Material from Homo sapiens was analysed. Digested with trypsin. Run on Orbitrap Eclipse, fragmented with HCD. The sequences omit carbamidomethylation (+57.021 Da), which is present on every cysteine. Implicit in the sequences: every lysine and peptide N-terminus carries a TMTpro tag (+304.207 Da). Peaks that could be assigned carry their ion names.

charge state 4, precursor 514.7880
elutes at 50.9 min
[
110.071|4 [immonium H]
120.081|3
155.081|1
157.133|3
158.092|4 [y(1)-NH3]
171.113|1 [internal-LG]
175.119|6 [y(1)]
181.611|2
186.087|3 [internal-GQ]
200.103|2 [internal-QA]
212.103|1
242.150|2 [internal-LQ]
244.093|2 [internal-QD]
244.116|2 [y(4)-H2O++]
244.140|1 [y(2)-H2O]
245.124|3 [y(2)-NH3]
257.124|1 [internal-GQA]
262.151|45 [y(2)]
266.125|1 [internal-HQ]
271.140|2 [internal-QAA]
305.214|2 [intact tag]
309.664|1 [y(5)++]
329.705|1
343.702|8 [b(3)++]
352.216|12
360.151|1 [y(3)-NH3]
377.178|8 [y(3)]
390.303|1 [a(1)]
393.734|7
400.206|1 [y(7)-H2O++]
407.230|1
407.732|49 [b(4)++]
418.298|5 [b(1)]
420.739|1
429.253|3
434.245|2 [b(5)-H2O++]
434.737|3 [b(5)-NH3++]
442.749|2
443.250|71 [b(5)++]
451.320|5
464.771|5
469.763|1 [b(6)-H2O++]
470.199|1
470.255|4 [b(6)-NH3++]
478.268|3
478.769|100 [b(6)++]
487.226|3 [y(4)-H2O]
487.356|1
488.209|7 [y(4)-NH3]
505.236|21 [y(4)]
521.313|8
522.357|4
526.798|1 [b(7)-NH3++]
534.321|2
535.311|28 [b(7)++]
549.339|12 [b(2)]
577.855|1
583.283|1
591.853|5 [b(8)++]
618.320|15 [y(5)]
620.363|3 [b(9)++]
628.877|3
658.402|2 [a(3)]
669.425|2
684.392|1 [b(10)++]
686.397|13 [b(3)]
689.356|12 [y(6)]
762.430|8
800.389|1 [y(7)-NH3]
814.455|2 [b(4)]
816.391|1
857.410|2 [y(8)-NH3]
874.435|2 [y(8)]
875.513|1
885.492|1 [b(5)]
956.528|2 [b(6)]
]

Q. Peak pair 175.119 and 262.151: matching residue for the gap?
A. Observed difference: 87.032. Matching residue: serine (S). Residue mass: 87.032.

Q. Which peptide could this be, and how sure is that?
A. LMHQAALLGQALQDSR (confidence 99%)